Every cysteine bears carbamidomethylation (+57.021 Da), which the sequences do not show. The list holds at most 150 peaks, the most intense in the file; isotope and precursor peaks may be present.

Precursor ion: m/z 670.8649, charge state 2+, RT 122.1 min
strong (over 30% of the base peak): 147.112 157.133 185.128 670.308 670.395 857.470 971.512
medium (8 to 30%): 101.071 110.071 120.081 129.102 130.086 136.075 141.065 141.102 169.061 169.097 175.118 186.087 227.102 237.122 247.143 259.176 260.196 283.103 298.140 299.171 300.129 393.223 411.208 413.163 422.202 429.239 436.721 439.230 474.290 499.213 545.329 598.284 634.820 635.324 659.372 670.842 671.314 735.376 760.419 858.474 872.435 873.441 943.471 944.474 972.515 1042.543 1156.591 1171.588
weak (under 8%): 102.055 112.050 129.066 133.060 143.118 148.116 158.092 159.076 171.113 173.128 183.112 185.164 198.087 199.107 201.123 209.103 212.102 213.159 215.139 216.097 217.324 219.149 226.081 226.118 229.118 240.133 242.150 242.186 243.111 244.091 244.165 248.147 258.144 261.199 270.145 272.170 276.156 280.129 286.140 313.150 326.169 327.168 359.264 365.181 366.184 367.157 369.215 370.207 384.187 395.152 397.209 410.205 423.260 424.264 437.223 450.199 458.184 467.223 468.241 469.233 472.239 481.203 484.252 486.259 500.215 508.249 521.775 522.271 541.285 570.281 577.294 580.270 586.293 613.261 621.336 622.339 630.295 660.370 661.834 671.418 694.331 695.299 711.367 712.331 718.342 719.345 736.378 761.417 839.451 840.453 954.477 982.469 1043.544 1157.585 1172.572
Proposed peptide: ALGQNPTNADVLK - 99%
Mods: none
Formula: C57H97N17O20
Calculated mass: 1339.7096 Da
Intensity explained: 39%
Bond coverage: 11 of 12
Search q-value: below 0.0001
Taxon: Danio rerio
Precursor neutral mass: 1339.715 Da
Labelled peaks: 101.071 immonium Q | 129.102 y1-18 | 130.086 y1-17 | 147.112 y1 | 148.116 y1 M+1 | 157.133 a2 | 185.128 b2 | 242.150 b3 | 242.186 y2-18 | 260.196 y2 | 261.199 y2 M+1 | 286.140 int ADV | 299.171 int LGQ | 300.129 int GQN | 313.150 int NPT | 359.264 y3 | 370.207 b4 | 384.187 int PTNA | 429.239 y8(2+) | 467.223 b5-17 | 474.290 y4 | 484.252 b5 | 486.259 y9(2+) | 499.213 int PTNAD | 500.215 int PTNAD M+1 | 541.285 y10-18(2+) | 545.329 y5 | 570.281 y11-17(2+) | 598.284 int PTNADV | 659.372 y6 | 660.370 y6 M+1 | 760.419 y7 | 761.417 y7 M+1 | 857.470 y8 | 858.474 y8 M+1 | 971.512 y9 | 972.515 y9 M+1 | 1156.591 y11 | 1157.585 y11 M+1
Probably co-isolated: APEVAHNLDFAR (2+, m/z 670.34): 169.097 b2 | 175.118 y1 | 298.140 b3 | 393.223 y3 | 397.209 b4 | 468.241 b5 | 508.249 y4 | 621.336 y5 | 719.345 b7 | 735.376 y6 | 872.435 y7 | 943.471 y8 | 1042.543 y9 | 1171.588 y10

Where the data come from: organism=Danio rerio. Sample details: material: whole brain homogenate. Cleaved with trypsin. The instrument in this experiment was Q Exactive.